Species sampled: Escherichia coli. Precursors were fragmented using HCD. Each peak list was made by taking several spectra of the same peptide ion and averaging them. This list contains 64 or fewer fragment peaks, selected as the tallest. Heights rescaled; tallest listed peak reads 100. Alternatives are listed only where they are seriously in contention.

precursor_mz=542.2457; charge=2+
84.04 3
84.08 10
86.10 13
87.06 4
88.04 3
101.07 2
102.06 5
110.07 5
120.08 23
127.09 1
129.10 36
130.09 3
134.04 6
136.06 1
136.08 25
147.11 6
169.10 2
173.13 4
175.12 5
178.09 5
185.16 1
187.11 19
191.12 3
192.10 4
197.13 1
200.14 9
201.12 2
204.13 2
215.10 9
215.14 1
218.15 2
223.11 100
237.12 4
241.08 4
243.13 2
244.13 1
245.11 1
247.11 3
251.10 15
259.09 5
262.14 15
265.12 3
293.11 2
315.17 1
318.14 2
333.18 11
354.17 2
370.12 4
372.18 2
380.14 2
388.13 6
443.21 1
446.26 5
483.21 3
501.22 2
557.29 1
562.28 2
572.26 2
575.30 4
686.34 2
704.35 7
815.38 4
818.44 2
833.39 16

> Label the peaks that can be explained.
134.04 y1 +D, 262.14 y2 +K, 333.18 y3 +A, 446.26 y4 +L, 575.30 y5 +E, 704.35 y6 +E, 833.39 y7 +E, 251.10 b2 +SY, 380.14 b3 +E, 244.13 y2-H2O, 245.11 y2-NH3, 315.17 y3-H2O, 557.29 y5-H2O, 686.34 y6-H2O, 815.38 y7-H2O, 223.11 a2, 200.14 int. AK, 215.14 int. EL-CO, 241.08 int. EE-H2O, 243.13 int. EL, 259.09 int. EE, 265.12 int. YE-CO, 293.11 int. YE, 354.17 int. EEL-H2O, 370.12 int. EEE-H2O, 372.18 int. EEL, 388.13 int. EEE, 443.21 int. EELA, 501.22 int. EEEL, 84.04 immonium E-H2O, 84.08 immonium K-NH3, 86.10 immonium L/I, 88.04 immonium D, 102.06 immonium E, 136.08 immonium Y

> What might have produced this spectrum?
{"SYEEELAKD": "99%"}

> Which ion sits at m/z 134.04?
The peak at m/z 134.04 belongs to y1, i.e. the last residue (D), charge 1+.

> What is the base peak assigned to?
The peak at m/z 223.11 is the ion a2, which here means the first 2 residues (SY), charge 1+, minus CO.

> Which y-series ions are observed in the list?
y1, y2, y3, y4, y5, y6 and y7.

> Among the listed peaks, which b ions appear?
b2 and b3.